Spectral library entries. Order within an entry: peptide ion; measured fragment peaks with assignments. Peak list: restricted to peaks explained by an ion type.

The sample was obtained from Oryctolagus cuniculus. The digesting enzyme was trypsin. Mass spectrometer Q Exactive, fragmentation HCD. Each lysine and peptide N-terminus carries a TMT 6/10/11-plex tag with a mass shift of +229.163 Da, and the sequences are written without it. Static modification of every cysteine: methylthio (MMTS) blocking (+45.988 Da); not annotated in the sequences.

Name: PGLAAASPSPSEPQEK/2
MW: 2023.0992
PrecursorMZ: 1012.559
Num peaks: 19
185.092 8 int. SP
226.118 9 int. PQ
230.170 100 tag ion
355.162 8 int. EPQ
376.276 42 y1
384.244 35 b2
469.333 17 a3
497.329 37 b3
505.316 9 y2
568.366 54 b4
639.404 50 b5
710.439 46 b6
730.430 89 y4
797.472 45 b7
981.552 17 b9
1043.552 27 y7
1227.637 18 y9
1294.684 14 b12
1314.674 18 y10
Estimated confidence: 0.99

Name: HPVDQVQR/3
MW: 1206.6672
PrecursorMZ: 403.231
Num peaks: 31
101.071 9 imm. Q
110.072 7 imm. H
112.087 6 imm. R-NH3
158.092 7 y1-NH3
169.133 51 int. PV-CO
175.119 29 y1
184.118 13 b1^2+
197.128 5 int. PV
200.139 2 int. QV-CO
228.134 5 int. QV
230.170 80 tag ion
232.645 4 b2^2+
244.093 15 int. DQ
286.151 14 y2-NH3
303.177 12 y2
312.155 5 int. PVD
339.234 33 a1
339.693 5 b4^2+
343.161 6 int. VDQ
367.229 100 b1
385.218 3 y3-NH3
440.213 2 int. PVDQ
464.282 2 b2
512.294 3 y4-H2O
513.278 14 y4-NH3
530.304 21 y4
628.305 3 y5-NH3
645.331 33 y5
678.377 4 b4
744.400 11 y6
841.450 2 y7
Estimated confidence: 0.99

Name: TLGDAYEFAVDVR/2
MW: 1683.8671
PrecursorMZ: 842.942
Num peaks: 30
102.055 2 imm. E
120.081 13 imm. F
136.076 10 imm. Y
158.092 6 y1-NH3
175.119 30 y1
230.170 23 tag ion
257.160 7 y2-NH3
274.187 100 y2
286.139 2 int. LGD
293.113 2 int. YE
303.222 6 a1
331.218 17 b1
372.187 3 y3-NH3
416.307 3 a2
444.304 7 b2
501.324 2 b3
616.350 24 b4
687.388 12 b5
706.386 5 y6
835.432 2 y7
850.449 8 b6
951.495 2 a7
979.492 13 b7
1069.531 12 y9
1098.565 3 a8
1126.557 4 b8
1197.595 5 b9
1241.573 4 y11
1354.659 2 y12
1411.686 5 b11
Estimated confidence: 0.99

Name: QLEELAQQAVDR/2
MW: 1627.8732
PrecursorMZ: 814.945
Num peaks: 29
101.071 19 imm. Q
112.087 12 imm. R-NH3
158.093 8 y1-NH3
175.119 100 y1
200.103 13 int. AQ
230.170 75 tag ion
257.123 6 int. QQ
273.119 11 y2-NH3
290.146 13 y2
328.161 11 int. AQQ
330.234 30 a1
358.229 54 b1
460.251 9 y4
471.312 13 b2
572.363 7 a3
600.352 18 b3
701.404 6 a4
729.399 34 b4
787.406 8 y7
805.937 9 precursor-H2O^2+
806.433 12 precursor-NH3^2+
842.487 23 b5
900.493 8 y8
913.518 20 b6
1029.522 11 y9
1041.577 8 b7
1158.570 14 y10
1169.627 6 b8
1271.657 24 y11
Estimated confidence: 0.99

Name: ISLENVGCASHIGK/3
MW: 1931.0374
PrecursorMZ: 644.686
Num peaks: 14
102.055 7 imm. E
110.072 100 imm. H
197.103 10 int. SH-CO
225.098 17 int. SH
230.170 34 tag ion
342.223 9 y4^2+
376.273 8 y1
433.296 81 y2
543.368 17 b3
546.381 27 y3
672.410 13 b4
786.460 32 b5
942.543 18 b7
1249.599 7 b10
Estimated confidence: 0.99

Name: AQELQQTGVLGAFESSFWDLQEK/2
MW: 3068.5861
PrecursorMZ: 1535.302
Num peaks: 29
101.071 5 imm. Q
120.081 10 imm. F
230.170 100 tag ion
273.211 24 a1
301.206 24 b1
376.275 39 y1
401.270 8 a2
429.265 41 b2
449.182 7 int. FWD
505.317 36 y2
530.313 30 a3
558.308 83 b3
616.349 10 y3-NH3
633.378 34 y3
643.392 11 a4
671.390 46 b4
746.460 44 y4
771.455 16 a5
799.449 46 b5
861.486 21 y5
927.509 30 b6
1028.550 15 b7
1047.567 12 y6
1085.575 26 b8
1156.646 10 a9
1184.641 21 b9
1194.629 12 y7
1297.727 19 b10
1497.730 9 y10
Estimated confidence: 0.99